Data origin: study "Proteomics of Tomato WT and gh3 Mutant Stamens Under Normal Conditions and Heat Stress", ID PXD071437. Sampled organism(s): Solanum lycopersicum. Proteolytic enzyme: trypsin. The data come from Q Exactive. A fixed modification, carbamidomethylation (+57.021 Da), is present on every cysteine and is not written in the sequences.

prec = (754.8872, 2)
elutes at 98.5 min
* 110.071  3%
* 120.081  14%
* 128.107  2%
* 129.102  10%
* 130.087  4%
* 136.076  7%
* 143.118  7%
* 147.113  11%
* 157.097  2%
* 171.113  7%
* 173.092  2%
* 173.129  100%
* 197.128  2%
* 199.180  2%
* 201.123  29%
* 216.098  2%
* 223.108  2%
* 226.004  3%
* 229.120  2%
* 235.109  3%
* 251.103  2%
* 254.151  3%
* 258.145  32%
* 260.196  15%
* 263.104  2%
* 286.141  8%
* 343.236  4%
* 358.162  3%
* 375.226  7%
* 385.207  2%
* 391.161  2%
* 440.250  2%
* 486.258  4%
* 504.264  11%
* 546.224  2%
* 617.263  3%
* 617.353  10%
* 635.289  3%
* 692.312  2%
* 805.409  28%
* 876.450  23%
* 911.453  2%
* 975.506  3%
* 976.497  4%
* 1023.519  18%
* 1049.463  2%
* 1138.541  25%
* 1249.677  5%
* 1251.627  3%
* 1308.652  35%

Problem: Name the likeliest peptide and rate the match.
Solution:
1) TVGLDFAGMIEDIK	very high

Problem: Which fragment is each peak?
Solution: 120.081 [immonium F], 129.102 [y1-H2O+], 130.087 [y1-NH3+], 143.118 [internal GL-CO], 147.113 [y1+], 157.097 [internal VG], 171.113 [internal GL], 173.129 [a2+], 201.123 [b2+], 229.120 [internal LD], 235.109 [internal DF-CO], 258.145 [b3+], 260.196 [y2+], 263.104 [internal DF], 286.141 [internal GLD], 358.162 [internal IED], 375.226 [y3+], 385.207 [internal VGLD], 391.161 [internal DFAG], 486.258 [b5+], 504.264 [y4+], 617.353 [y5+], 805.409 [y7+], 876.450 [y8+], 1023.519 [y9+], 1138.541 [y10+], 1251.627 [y11+], 1308.652 [y12+]

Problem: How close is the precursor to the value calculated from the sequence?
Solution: The deviation from the calculated m/z of 754.8869 is +0.4 ppm.

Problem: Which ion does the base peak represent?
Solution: The peak at m/z 173.129 comes from a2+, that is, the first 2 residues (TV), charge 1+, minus CO.

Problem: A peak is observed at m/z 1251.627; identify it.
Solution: The peak at m/z 1251.627 is assigned to y11+, which represents the last 11 residues (LDFAGMIEDIK), charge 1+.

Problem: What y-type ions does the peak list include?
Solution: y1, y2, y3, y4, y5, y7, y8, y9, y10, y11 and y12.